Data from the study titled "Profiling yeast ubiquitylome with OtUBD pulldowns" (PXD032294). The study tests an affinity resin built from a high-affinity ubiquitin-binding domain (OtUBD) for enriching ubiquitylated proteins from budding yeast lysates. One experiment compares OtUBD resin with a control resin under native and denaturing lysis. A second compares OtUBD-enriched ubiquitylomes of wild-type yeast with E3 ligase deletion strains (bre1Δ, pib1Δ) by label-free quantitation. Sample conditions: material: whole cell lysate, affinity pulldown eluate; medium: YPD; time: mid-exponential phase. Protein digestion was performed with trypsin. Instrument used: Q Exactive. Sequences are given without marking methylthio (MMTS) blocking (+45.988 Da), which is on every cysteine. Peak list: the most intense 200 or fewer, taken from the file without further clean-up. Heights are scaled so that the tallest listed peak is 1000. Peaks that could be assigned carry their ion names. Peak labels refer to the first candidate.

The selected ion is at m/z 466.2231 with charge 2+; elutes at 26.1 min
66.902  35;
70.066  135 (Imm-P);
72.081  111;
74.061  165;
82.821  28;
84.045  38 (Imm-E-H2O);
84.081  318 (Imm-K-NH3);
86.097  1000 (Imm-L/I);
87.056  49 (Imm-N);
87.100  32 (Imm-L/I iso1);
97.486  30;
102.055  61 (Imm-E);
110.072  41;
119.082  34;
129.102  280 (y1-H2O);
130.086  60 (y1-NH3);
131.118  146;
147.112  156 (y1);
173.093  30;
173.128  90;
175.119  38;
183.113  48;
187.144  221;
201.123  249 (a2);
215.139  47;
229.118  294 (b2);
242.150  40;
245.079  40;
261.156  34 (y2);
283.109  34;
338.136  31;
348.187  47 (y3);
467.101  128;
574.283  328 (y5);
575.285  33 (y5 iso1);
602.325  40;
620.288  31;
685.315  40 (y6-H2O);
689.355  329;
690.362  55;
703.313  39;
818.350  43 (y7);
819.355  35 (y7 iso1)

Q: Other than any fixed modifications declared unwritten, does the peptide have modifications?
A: No, none to report.

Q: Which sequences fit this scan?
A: LDEPESNK (prob. 0.99)

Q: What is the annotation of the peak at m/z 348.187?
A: The annotation at m/z 348.187 is y3, which stands for the last 3 residues (SNK), charge 1+.